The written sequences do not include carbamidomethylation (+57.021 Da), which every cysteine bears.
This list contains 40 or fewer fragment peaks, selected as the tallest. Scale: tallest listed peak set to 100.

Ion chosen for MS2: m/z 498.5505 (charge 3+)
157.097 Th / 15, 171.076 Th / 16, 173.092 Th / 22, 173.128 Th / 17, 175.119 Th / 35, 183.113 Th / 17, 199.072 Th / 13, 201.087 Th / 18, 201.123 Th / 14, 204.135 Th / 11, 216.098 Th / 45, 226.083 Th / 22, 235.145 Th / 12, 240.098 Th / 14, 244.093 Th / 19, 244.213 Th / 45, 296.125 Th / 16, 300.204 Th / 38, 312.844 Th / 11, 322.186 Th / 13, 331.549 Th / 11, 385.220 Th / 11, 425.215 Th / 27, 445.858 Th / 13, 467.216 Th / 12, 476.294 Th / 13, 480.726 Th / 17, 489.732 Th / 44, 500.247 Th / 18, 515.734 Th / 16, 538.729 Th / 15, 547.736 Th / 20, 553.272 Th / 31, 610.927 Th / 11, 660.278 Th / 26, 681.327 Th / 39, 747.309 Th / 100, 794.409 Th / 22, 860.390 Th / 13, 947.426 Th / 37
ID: NEGVM(+15.99)SISCDTHK (confidence 99%)
Modifications: oxidation on M5; Calculated monoisotopic mass: 1492.6286 Da; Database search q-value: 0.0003; Protein: sphinganine-1-phosphate aldolase (EHI_039350, C4M8C7); Location: 300-312; Taxon: Entamoeba histolytica
Fragment matches: 385.220 = y3, 500.247 = y4, 660.278 = y5, 747.309 = y6, 860.390 = y7, 947.426 = y8, 547.736 = y9^2, 244.093 = b2, 515.734 = y9-64^2, 538.729 = y9-18^2, 226.083 = b2-18, 216.098 = a2

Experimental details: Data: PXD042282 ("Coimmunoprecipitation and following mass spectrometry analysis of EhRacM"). In terms of species, the sample is from Entamoeba histolytica HM-1:IMSS. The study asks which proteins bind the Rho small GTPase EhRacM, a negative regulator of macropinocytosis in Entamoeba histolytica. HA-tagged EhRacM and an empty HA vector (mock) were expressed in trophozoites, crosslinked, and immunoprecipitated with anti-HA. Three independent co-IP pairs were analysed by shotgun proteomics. Peptides were produced with trypsin as the protease. MS/MS acquired on Orbitrap Fusion Lumos.